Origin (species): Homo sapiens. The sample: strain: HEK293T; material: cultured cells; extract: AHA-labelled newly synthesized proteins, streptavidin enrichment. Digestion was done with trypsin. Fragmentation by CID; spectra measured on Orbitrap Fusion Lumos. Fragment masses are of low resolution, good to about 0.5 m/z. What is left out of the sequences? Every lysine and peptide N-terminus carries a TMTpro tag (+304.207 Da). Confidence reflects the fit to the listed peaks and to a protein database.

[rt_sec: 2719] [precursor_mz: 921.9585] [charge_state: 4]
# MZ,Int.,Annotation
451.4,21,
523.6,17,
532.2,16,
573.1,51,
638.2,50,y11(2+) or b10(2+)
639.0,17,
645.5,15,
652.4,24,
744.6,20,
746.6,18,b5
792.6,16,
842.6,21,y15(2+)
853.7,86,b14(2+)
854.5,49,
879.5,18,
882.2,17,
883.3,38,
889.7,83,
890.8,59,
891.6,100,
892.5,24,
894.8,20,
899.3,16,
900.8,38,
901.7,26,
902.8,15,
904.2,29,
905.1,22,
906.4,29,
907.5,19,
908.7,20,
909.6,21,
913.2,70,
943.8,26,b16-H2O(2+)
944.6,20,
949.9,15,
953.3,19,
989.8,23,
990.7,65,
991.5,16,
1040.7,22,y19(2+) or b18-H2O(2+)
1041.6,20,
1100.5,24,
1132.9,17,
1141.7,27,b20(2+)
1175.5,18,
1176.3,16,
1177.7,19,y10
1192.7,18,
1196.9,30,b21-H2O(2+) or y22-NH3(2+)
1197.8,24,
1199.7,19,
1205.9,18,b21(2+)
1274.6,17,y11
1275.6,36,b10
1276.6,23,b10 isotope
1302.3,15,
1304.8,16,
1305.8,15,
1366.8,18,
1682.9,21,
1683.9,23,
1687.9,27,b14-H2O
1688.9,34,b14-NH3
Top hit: APVSSTESVIQSNTPTPPPSQPLNETAEEESR selected as M+1 - fair
Neutral mass: 3683.805 Da (M+1 peak)